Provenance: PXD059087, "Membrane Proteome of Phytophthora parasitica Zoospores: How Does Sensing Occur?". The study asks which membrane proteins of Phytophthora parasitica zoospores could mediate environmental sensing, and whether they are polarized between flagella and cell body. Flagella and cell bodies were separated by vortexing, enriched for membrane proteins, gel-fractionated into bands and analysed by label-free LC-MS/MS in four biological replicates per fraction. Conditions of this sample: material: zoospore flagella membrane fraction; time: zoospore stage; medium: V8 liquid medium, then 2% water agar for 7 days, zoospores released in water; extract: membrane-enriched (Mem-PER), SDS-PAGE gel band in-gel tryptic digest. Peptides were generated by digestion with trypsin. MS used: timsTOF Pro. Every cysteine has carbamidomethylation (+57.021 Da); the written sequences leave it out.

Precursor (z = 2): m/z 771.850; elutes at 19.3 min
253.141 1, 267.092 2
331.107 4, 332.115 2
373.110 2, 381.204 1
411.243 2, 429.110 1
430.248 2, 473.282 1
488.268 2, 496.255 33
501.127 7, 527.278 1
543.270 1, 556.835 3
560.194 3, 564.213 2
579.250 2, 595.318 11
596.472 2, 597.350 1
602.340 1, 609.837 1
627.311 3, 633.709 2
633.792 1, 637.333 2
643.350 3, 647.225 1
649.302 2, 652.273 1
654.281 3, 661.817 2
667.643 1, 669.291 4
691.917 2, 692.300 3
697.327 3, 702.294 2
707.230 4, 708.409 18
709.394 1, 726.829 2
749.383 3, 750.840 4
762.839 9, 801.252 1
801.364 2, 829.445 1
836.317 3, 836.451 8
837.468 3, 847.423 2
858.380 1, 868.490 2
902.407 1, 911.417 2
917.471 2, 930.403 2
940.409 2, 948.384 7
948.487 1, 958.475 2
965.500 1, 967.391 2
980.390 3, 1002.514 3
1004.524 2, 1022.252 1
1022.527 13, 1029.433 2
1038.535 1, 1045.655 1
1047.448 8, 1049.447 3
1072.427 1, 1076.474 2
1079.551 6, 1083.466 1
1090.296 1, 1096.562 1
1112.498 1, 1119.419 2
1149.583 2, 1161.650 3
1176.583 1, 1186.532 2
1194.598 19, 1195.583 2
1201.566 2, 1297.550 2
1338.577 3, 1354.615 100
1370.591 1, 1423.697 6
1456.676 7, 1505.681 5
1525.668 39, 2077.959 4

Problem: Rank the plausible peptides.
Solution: STCN[+0.9840]GGEQLVSYAR
Estimated confidence: confident, 99%

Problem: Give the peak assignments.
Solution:
* 331.11 = b3-H2O
* 496.26 = y4
* 595.32 = y5
* 669.29 = y12-NH3 2+
* 707.23 = b7
* 708.41 = y6
* 762.84 = precursor-H2O 2+
* 836.45 = y7
* 948.38 = b9
* 948.49 = y8-NH3
* 965.50 = y8
* 1004.52 = y9-H2O
* 1022.53 = y9
* 1029.43 = b10-H2O
* 1047.45 = b10
* 1079.55 = y10
* 1176.58 = y11-H2O
* 1194.60 = y11
* 1297.55 = b12
* 1354.62 = y12